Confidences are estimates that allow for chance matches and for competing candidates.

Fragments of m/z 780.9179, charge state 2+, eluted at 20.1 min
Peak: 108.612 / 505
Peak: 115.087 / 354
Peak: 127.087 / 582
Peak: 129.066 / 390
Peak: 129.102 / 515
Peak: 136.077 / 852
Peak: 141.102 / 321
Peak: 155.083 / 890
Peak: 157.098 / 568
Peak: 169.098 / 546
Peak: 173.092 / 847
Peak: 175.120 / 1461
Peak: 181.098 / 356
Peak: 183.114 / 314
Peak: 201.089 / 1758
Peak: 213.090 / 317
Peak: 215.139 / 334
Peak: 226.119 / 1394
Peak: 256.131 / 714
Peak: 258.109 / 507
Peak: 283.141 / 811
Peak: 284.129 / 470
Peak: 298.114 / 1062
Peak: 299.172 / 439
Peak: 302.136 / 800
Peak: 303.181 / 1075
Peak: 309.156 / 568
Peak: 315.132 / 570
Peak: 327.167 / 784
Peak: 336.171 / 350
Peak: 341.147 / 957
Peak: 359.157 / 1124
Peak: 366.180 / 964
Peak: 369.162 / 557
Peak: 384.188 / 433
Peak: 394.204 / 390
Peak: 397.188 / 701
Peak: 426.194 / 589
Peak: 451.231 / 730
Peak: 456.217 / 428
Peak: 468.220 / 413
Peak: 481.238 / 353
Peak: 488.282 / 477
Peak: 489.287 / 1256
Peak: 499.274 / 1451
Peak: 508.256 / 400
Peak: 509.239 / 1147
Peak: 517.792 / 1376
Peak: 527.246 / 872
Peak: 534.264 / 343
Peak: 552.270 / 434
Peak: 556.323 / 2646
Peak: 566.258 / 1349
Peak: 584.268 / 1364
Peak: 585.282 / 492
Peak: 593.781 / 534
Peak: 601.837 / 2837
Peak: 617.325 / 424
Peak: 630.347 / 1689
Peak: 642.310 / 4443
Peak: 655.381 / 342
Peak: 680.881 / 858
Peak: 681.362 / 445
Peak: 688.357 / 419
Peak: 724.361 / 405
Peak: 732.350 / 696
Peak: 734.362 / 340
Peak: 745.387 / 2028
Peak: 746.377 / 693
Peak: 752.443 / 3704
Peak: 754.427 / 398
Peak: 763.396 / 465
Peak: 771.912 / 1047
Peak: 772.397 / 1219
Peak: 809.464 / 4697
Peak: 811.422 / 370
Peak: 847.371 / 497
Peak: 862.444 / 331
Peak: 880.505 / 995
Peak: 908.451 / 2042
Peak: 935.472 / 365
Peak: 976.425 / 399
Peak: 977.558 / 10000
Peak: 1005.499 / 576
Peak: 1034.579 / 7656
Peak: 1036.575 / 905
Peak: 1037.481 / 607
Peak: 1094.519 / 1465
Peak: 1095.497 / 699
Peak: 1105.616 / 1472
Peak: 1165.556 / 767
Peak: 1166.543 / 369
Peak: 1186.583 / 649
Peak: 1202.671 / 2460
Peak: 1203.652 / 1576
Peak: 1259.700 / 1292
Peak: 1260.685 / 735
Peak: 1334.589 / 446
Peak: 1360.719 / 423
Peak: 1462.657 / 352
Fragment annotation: 175.120: y1 | 303.181: y3 | 556.323: y6 | 655.381: y7 | 752.443: y8 | 809.464: y9 | 880.505: y10 | 977.558: y11 | 489.287: y11²⁺ | 1034.579: y12 | 517.792: y12²⁺ | 1105.616: y13 | 1202.671: y14 | 601.837: y14²⁺ | 1259.700: y15 | 630.347: y15²⁺ | 1360.719: y16 | 680.881: y16²⁺ | 201.089: b2 | 302.136: b3 | 359.157: b4 | 456.217: b5 | 527.246: b6 | 584.268: b7 | 1005.499: b12 | 284.129: b3-H2O | 341.147: b4-H2O | 509.239: b6-H2O | 566.258: b7-H2O | 173.092: a2 | 771.912: p-H2O²⁺ | 772.397: p-NH3²⁺ | 127.087: int(GP-CO) | 129.066: int(AG) | 129.102: int(VG-CO) | 141.102: int(PA-CO) | 155.083: int(GP) | 157.098: int(VG) | 169.098: int(PA) | 226.119: int(GPA) | 256.131: int(TGP) | 283.141: int(GPAG) | 327.167: int(TGPA) | 451.231: int(PAGPAG)
Peptide matches:
  GE(me)TGPAGPAGPVGPVGAR (confidence 90%)
Modified residues: methylation on E2; Formula: C67H109N21O22; Calculated mass: 1559.8056 Da; Precursor error: +10.0 ppm; Explained intensity: 64%; Bonds covered: 13 of 17; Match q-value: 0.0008; Protein match: Collagen alpha-1(I) chain (COL1A1, P02452); Location: 1067-1084; Taxon: Homo sapiens

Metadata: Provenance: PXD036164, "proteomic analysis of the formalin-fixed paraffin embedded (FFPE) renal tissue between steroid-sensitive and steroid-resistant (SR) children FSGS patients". The sample was sourced from Homo sapiens. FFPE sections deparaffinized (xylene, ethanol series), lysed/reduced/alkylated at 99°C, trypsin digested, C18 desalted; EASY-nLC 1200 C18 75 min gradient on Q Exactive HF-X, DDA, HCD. Sample details: material: kidney biopsy, formalin-fixed paraffin-embedded; clinical group: focal segmental glomerulosclerosis (children). The digestion used trypsin. The fragmentation method was HCD.